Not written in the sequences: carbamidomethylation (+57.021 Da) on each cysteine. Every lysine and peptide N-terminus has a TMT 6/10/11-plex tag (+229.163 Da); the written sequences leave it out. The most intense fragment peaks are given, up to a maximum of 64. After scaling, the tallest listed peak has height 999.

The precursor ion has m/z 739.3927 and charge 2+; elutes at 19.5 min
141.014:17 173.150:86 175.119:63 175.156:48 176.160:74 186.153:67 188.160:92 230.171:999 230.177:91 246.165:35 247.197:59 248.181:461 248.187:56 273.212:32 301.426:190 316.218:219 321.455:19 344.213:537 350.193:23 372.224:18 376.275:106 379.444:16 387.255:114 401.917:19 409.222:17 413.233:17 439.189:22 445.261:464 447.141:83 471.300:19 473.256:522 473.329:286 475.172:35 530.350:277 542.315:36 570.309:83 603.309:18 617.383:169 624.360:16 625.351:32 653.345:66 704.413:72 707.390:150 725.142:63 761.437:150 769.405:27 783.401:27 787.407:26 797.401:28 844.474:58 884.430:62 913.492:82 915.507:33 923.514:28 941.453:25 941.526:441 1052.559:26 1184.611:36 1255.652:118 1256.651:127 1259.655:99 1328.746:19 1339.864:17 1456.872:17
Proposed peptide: NEPM[+15.9949]GSSGPK
Match confidence: very high, 99%
Modified residues: oxidation on M4 | Cleavages seen: 9 of 9 | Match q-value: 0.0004 | Protein: Transmembrane protein 132B (Tmem132b, F7BAB2) | Protein positions: 1011-1020 | Residues the ladder does not order: none
Matched peaks: 230.171 whole tag, 344.213 b1, 473.256 b2, 445.261 a2, 941.526 y8-CH4SO, 473.329 y2, 530.350 y3, 316.218 a1, 617.383 y4, 707.390 prec-CH4SO++, 761.437 y6, 376.275 y1, 570.309 b3, 704.413 y5, 653.345 b4-CH4SO, 884.430 b7-CH4SO, 844.474 y7-CH4SO, 542.315 a3, 797.401 b6-CH4SO, 941.453 b8-CH4SO

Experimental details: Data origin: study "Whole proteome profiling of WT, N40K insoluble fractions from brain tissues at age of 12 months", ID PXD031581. The sample was sourced from Mus musculus. Experimental condition: run type: fraction series; material: hippocampus; time: 12 months of age; extract: RIPA-insoluble fraction (8 M urea, 2% SDS); tmt mix: wild type and N40K transgenic; fraction: 34. Cleaved with trypsin. Fragmentation: HCD; instrument: Q Exactive HF.